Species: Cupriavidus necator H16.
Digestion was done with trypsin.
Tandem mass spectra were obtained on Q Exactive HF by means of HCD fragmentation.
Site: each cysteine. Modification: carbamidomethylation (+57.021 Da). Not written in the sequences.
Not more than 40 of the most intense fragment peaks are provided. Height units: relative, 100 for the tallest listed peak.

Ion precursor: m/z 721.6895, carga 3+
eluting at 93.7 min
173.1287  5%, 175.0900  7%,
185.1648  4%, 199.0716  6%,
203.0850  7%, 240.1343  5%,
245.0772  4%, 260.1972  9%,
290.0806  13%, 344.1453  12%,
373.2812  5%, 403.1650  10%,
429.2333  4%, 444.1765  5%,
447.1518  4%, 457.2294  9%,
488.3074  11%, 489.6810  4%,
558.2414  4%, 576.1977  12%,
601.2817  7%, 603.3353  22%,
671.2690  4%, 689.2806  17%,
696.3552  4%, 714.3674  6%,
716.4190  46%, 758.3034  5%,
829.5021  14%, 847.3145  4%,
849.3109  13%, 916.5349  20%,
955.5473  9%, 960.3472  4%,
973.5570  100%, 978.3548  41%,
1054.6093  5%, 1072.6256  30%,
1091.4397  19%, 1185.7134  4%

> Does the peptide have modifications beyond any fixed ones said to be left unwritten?
No.

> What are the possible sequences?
{"MAEDELCELVGSLLDDILK": "confident, 99%"}

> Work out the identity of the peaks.
175.0900 (a(2)), 203.0850 (b(2)), 245.0772 (int. ED), 260.1972 (y(2)), 290.0806 (int. CE), 344.1453 (int. LDD), 373.2812 (y(3)), 403.1650 (int. ELC), 429.2333 (int. SLLD), 447.1518 (b(4)), 457.2294 (int. LLDD), 488.3074 (y(4)), 576.1977 (b(5)), 603.3353 (y(5)), 671.2690 (b(6)-H2O), 689.2806 (b(6)), 716.4190 (y(6)), 829.5021 (y(7)), 849.3109 (b(7)), 916.5349 (y(8)), 955.5473 (y(9)-H2O), 960.3472 (b(8)-H2O), 973.5570 (y(9)), 978.3548 (b(8)), 1054.6093 (y(10)-H2O), 1072.6256 (y(10)), 1091.4397 (b(9)), 1185.7134 (y(11))